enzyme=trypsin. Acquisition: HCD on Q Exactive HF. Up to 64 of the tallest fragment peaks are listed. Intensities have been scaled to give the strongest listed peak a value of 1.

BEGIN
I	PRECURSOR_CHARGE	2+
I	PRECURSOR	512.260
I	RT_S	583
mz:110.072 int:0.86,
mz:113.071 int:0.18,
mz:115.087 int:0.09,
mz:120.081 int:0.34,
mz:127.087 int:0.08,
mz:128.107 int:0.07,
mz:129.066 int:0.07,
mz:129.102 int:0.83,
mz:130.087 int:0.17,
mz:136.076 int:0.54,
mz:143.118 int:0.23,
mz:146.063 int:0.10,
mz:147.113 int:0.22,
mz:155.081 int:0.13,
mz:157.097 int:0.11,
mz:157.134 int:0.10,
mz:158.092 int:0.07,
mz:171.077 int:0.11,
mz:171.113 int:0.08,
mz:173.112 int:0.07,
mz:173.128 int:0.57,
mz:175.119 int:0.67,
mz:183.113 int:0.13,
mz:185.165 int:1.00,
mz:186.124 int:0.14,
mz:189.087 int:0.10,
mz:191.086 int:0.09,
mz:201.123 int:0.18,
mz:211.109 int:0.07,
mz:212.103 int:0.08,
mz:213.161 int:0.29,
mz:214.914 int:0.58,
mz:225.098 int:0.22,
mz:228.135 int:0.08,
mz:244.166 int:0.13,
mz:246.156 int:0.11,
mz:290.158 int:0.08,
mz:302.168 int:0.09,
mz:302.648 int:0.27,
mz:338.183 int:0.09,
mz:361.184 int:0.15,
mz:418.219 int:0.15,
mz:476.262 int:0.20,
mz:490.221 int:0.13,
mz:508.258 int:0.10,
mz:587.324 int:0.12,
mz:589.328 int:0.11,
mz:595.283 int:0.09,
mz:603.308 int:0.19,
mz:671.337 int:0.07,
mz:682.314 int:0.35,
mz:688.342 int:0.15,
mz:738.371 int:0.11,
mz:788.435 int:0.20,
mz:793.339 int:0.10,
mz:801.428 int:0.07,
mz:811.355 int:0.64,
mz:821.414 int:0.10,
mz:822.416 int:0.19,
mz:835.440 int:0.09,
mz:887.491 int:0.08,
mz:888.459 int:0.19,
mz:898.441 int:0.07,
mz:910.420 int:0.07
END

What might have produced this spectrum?
LVESSFADR
Chance of being right: 0.99

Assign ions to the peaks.
- 120.081: F immonium
- 158.092: y1-NH3
- 175.119: y1
- 185.165: a2
- 213.161: b2
- 361.184: y3
- 508.258: y4
- 595.283: y5
- 682.314: y6
- 793.339: y7-H2O
- 811.355: y7
- 910.420: y8

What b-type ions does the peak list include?
b2.

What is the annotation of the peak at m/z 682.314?
Peak m/z 682.314 -> y6: the last 6 residues (SSFADR), charge 1+.

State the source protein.
acetylornithine transaminase (LOC100838290, I1HMP4), residues 144 to 152.